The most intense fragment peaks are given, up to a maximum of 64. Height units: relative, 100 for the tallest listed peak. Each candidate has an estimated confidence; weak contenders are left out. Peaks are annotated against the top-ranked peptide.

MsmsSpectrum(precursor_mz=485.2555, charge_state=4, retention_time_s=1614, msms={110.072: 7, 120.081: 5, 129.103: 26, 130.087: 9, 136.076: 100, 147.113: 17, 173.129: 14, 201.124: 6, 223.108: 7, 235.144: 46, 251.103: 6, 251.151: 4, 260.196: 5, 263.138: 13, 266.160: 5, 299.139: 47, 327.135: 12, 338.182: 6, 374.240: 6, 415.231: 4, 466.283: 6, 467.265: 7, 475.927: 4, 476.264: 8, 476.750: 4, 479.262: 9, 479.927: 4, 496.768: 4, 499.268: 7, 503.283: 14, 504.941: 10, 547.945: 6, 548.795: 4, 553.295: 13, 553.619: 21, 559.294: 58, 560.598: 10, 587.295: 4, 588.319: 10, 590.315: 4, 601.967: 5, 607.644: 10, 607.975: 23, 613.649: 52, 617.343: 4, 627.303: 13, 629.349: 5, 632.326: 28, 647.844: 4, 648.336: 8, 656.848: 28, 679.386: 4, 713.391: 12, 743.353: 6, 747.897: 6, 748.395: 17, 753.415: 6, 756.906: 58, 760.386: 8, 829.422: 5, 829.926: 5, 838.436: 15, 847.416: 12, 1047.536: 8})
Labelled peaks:
y1	147.113
y2	260.196
y3	374.240
y4	503.283
y5	632.326
y6	760.386
y7	847.416
y9	1047.536
y10^2	588.319
y11^2	656.848
y12^2	713.391
y12^3	475.927
y13^2	756.906
y13^3	504.941
y14^2	838.436
y14^3	559.294
y15^3	613.649
b2	263.138
y1-18	129.103
y1-17	130.087
y6-17	743.353
y11-18^2	647.844
y11-17^2	648.336
y13-18^2	747.897
y13-17^2	748.395
y14-17^2	829.926
a2	235.144
int(SL-28)	173.129
int(SL)	201.124
int(YS-28)	223.108
int(YS)	251.103
int(LH)	251.151
int(HK)	266.160
int(YY-28)	299.139
int(YY)	327.135
int(SLH)	338.182
Imm-H	110.072
Imm-Y	136.076
Leading candidate: VYYSLHKSLSQEENLK
Est. probability: 99%
Modified residues: none
Molecular formula: C87H136N22O28
Error: +1.8 ppm
Bond coverage: 14 of 15

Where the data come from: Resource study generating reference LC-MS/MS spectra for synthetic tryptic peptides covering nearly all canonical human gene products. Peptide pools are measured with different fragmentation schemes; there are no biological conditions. Recorded for this sample: run type: standard. Dissociation method: HCD. The peptides are synthetic standards.